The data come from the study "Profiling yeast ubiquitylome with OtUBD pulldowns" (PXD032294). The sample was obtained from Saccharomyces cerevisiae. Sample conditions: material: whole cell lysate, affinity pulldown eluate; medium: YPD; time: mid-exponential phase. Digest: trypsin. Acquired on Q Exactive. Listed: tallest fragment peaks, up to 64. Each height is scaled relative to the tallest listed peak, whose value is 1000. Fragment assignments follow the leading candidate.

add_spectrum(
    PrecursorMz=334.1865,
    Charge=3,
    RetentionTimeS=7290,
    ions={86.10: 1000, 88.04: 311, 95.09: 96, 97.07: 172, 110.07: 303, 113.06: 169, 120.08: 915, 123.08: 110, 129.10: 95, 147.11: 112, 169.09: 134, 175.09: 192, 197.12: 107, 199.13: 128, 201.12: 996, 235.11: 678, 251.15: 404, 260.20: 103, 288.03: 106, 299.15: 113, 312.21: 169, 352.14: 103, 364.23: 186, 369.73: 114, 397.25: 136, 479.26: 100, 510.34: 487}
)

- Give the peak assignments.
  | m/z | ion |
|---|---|
| 147.11 | y1 |
| 260.20 | y2 |
| 397.25 | y3 |
| 199.13 | y3++ |
| 510.34 | y4 |
| 312.21 | y5++ |
| 369.73 | y6++ |
| 129.10 | y1-H2O |
| 88.04 | a1 |
| 235.11 | a2 |
| 251.15 | internal-LH |
| 364.23 | internal-LLH |
| 479.26 | internal-DLLH |
| 86.10 | Imm-L/I |
| 110.07 | Imm-H |
| 120.08 | Imm-F |

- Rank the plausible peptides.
  DFDLLHIK (99%)

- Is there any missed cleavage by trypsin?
  No, none.

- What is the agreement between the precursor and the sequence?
  From the calculated m/z, 334.1869, an error of -1.3 ppm follows.